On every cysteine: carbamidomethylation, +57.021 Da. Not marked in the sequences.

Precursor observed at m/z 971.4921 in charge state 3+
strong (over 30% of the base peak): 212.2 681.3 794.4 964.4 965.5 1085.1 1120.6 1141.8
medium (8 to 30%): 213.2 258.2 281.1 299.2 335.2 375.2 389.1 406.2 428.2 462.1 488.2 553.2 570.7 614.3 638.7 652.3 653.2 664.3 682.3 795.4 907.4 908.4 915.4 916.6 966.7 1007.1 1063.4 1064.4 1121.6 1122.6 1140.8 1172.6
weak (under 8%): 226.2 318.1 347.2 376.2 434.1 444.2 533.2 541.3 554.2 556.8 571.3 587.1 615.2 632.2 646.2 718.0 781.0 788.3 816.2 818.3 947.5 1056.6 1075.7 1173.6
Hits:
#1 VASPNYIGVRDPQYMTGVGLIQFACR [confident]
Modifications: only the fixed ones
Calculated mass: 2911.4473 Da
Bonds covered: 13 of 25
Protein: Cell division protein FtsA (ftsA, P28264)
Species: Bacillus subtilis
Neutral mass: 2911.454 Da
Order taken from the database: V1-S3, P4-Y6, I7-D11, P12-Y14, M15-T16, C25-R26
Ion assignments:
964.4 y8
965.5 y8 M+1
681.3 y5
794.4 y6
1120.6 y10
1121.6 y10 M+1
553.2 y4
907.4 y7
795.4 y6 M+1
682.3 y5 M+1
406.2 y3
258.2 b3
1063.4 y9
908.4 y7 M+1
614.3 b6-H2O
1172.6 b11
1064.4 y9 M+1
335.2 y2
664.3 y5-NH3
632.2 b6
554.2 y4 M+1
947.5 y8-NH3
781.0 b14++
1173.6 b11 M+1
318.1 y2-NH3

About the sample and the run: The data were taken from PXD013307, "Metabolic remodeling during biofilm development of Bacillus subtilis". The sample was obtained from Bacillus subtilis subsp. subtilis NCIB 3610 = ATCC 6051 = DSM 10. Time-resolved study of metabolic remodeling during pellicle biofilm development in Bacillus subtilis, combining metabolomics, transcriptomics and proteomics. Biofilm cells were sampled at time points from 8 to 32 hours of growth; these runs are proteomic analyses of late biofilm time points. The sample: strain: NCIB 3610; material: pellicle biofilm cells; time: 32 h. The peptides come from proteins digested with trypsin. Fragmentation method: HCD. Low-resolution MS/MS; allow 0.5 m/z on fragment masses.